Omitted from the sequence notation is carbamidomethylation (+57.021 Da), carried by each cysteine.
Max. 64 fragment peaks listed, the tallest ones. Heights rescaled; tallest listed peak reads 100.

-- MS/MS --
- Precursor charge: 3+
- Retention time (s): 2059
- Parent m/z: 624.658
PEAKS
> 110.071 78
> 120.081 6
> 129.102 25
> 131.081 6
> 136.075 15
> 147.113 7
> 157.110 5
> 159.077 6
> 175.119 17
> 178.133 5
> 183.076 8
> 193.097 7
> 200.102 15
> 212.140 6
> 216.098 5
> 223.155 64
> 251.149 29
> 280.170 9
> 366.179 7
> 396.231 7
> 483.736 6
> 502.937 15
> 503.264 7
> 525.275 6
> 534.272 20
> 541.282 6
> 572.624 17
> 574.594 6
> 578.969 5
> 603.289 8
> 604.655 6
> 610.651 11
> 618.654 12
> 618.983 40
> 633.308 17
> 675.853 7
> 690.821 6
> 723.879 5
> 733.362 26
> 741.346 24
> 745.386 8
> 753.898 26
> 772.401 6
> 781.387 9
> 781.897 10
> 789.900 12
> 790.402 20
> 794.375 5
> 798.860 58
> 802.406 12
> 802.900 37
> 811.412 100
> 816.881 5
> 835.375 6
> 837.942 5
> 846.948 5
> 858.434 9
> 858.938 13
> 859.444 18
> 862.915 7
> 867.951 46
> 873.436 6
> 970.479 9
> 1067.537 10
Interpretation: HIDFSLRSPYGGGRPGR
ID confidence: 90%
Intensity explained: 55%; Bond coverage: 5 of 16; Protein's organism: Homo sapiens; Observed mass: 1870.952 Da; Stretches of unproven order: F4-R14, P15-G16
Identified fragments: 110.071 = imm. H | 120.081 = imm. F | 136.075 = imm. Y | 157.110 = y1-H2O | 175.119 = y1 | 223.155 = a2 | 251.149 = b2 | 366.179 = b3 | 502.937 = y14 3+ | 578.969 = y16 3+ | 618.654 = precursor-H2O 3+ | 618.983 = precursor-NH3 3+ | 745.386 = y14-NH3 2+ | 753.898 = y14 2+ | 772.401 = b14 2+ | 802.406 = y8-NH3 | 802.900 = y15-NH3 2+ | 811.412 = y15 2+ | 858.938 = y16-H2O 2+ | 859.444 = y16-NH3 2+ | 867.951 = y16 2+

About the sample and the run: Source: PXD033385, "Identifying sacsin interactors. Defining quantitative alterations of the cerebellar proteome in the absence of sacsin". Species listed for the study: Homo sapiens and Mus musculus. Conditions of this sample: strain: C57BL/6; material: cerebellum; genotype: wild type; extract: whole tissue lysate (8 M urea); method: Orbitrap Exploris 480. The proteins had been digested by trypsin. The fragmentation method was HCD.